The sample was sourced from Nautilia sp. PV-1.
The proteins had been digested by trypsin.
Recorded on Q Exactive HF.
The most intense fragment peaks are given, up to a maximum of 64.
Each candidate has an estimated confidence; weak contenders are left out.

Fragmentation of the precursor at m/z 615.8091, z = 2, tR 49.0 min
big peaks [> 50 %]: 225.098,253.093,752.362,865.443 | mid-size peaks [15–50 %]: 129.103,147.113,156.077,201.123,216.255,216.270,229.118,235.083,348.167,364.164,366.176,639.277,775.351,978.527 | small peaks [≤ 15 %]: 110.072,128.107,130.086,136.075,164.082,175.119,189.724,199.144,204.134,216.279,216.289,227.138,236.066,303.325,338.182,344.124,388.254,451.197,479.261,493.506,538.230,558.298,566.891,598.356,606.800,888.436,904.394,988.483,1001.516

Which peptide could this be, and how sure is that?
* DHIIITSSC[Carbamidomethyl]GK (99%)

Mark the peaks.
110.072 is imm H; 129.103 is y1-18; 130.086 is y1-17; 147.113 is y1; 204.134 is y2; 225.098 is a2; 235.083 is b2-18; 253.093 is b2; 338.182 is a3; 348.167 is b3-18; 364.164 is y3; 366.176 is b3; 451.197 is y4; 479.261 is b4; 538.230 is y5; 558.298 is y10^2; 606.800 is parent-18^2; 639.277 is y6; 752.362 is y7; 865.443 is y8; 978.527 is y9

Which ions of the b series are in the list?
b2, b3 and b4.

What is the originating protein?
Hydroxylamine reductase (hcp, B9LA15, Nautilia profundicola), residues 344 to 354.

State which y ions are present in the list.
y1, y2, y3, y4, y5, y6, y7, y8, y9 and y10.